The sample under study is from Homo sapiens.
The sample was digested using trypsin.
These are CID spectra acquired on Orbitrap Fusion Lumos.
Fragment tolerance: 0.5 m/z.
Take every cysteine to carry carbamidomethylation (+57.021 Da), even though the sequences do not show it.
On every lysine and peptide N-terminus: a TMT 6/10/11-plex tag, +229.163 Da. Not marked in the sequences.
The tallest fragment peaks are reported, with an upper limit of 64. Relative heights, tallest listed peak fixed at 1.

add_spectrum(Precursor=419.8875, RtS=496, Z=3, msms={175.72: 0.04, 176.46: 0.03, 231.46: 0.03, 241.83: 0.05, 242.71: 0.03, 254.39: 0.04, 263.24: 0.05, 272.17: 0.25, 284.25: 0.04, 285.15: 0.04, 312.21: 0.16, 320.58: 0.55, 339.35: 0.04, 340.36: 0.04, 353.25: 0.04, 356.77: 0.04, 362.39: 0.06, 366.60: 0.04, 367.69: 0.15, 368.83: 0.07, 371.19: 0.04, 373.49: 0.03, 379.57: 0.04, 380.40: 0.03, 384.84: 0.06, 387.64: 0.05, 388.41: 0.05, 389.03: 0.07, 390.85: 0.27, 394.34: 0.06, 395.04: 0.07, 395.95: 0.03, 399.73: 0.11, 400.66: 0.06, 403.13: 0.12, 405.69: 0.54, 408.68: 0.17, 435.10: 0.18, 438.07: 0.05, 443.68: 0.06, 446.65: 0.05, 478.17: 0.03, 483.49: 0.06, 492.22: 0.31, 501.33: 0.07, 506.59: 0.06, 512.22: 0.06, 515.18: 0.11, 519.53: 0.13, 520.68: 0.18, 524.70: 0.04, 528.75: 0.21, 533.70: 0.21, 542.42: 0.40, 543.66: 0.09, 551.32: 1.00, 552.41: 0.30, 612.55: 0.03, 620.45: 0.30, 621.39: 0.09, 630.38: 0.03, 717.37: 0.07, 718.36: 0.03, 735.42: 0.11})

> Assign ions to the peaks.
m/z 542.42: b7^2
m/z 492.22: b6^2
m/z 620.45: y5
m/z 533.70: b7-18^2
m/z 435.10: b5^2
m/z 519.53: y4
m/z 735.42: y6
m/z 621.39: y5 iso1

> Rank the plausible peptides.
HRDTENTR
How sure: confident, 99%

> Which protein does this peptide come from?
E3 ubiquitin-protein ligase ZFP91 (ZFP91, Q96JP5), residues 162 to 169.

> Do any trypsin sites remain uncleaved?
missed=1; after R2.

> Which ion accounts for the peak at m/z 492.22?
Peak at m/z 492.22, assigned b6^2: the first 6 residues (HRDTEN), charge 2+.

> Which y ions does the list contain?
y4, y5 and y6.